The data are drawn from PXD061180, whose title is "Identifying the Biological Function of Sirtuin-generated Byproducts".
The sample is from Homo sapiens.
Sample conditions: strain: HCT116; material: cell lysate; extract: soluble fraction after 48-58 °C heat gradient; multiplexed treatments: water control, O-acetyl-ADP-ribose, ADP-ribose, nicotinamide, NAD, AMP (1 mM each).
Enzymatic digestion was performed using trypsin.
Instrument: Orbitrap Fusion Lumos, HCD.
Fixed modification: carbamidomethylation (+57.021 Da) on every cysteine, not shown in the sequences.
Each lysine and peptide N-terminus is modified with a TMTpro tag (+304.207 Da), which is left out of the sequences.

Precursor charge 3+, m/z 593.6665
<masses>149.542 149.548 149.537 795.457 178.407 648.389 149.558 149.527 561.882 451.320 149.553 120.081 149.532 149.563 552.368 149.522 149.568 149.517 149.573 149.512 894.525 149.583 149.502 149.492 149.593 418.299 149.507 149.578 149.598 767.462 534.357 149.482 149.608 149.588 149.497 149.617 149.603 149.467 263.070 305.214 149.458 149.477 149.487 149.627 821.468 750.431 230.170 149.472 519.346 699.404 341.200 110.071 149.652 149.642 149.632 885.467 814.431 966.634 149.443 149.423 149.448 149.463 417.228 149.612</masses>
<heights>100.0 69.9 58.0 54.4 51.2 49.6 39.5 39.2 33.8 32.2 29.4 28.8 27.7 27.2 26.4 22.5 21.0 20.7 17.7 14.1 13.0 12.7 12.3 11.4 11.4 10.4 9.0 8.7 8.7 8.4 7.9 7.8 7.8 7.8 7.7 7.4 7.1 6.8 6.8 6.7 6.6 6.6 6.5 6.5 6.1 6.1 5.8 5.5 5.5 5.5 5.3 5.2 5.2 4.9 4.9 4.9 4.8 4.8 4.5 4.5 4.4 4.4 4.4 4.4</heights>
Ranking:
1) LTEFVADM[+15.9949]TK (confidence 0.99)
Formula: C67[13C]14H133N13[15N]4O24S; Calculated monoisotopic mass: 1777.9781 Da; Precursor mass error: -0.3 ppm; Matched intensity: 26%; Backbone bonds with an ion: 9 of 9; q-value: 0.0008; Protein match: Nucleosome-remodeling factor subunit BPTF (BPTF, Q12830); Position in protein: 2989-2998; Taxon: Homo sapiens
Peak labels:
y1: 451.320
y2: 552.368
y3: 699.404
y4: 814.431
y5: 885.467
b1: 418.299
b2: 519.346
b3: 648.389
b4: 795.457
b5: 894.525
y2-H2O: 534.357
y3-H2O 2+: 341.200
y4-CH4SO: 750.431
y5-CH4SO: 821.468
a4: 767.462
imm F: 120.081
cleaved tag: 305.214